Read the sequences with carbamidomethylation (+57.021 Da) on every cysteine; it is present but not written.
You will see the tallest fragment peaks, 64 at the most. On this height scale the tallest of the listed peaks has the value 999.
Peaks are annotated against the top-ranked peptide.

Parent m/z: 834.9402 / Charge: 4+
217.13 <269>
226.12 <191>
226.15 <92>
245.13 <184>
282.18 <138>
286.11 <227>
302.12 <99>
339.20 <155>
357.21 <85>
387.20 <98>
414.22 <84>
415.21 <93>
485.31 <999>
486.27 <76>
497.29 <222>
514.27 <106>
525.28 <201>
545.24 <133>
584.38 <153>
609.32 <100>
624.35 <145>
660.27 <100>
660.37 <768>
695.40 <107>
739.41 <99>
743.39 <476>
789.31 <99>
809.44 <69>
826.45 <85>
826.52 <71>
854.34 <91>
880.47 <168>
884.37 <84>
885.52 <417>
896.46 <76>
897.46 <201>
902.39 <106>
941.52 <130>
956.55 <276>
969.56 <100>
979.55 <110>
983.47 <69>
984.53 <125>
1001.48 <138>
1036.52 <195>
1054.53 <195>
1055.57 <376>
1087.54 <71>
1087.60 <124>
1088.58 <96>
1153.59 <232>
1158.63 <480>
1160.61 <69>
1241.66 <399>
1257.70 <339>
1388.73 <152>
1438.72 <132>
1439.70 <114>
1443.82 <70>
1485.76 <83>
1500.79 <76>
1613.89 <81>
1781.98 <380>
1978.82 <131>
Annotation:
| m/z | ion |
|---|---|
| 660.37 | y6 |
| 885.52 | y8 |
| 956.55 | y9 |
| 1087.60 | y10 |
| 1158.63 | y11 |
| 1257.70 | y12 |
| 1500.79 | y14 |
| 1613.89 | y15 |
| 1781.98 | y17 |
| 984.53 | y19^2 |
| 896.46 | b8 |
| 1054.53 | b10 |
| 1153.59 | b11 |
| 514.27 | b5-18 |
| 1036.52 | b10-18 |
| 1438.72 | b14-18 |
| 1439.70 | b14-17 |
| 282.18 | internal PAL |
| 525.28 | internal PALGW |
| 609.32 | internal PLFNH |
| 624.35 | internal PALGWV |
Rank 1: SSPLFNHLSAVSESVPALGWVAMAPKPGPYVK
Confidence: fairly confident
Modified residues: none
Theoretical neutral mass: 3335.7377 Da
Backbone bonds with an ion: 13 of 31
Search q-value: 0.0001
Order not shown by the fragments: S1-L8, S9-A10, S12-E13, S14-V15, P16-A17, G19-W20, P25-K26, P27-K32

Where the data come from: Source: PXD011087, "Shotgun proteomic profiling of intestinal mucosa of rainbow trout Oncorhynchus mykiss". Origin (species): Oncorhynchus mykiss. Rainbow trout were bath-exposed to Yersinia ruckeri biotype 1 (CSF007-82) or biotype 2 (A7959-11), or mock-exposed to sterile broth, and the posterior intestinal mucosa was sampled to profile proteome changes. Pools of three fish form three biological replicates per group; these runs are the information-dependent acquisition runs at 3 days post exposure. Sample details: material: posterior intestinal mucosa; treatment: mock exposure (sterile tryptic soya broth); time: 3 days post exposure; extract: FASP tryptic digest. The digesting enzyme was trypsin. Mass spectrometer used: TripleTOF 5600.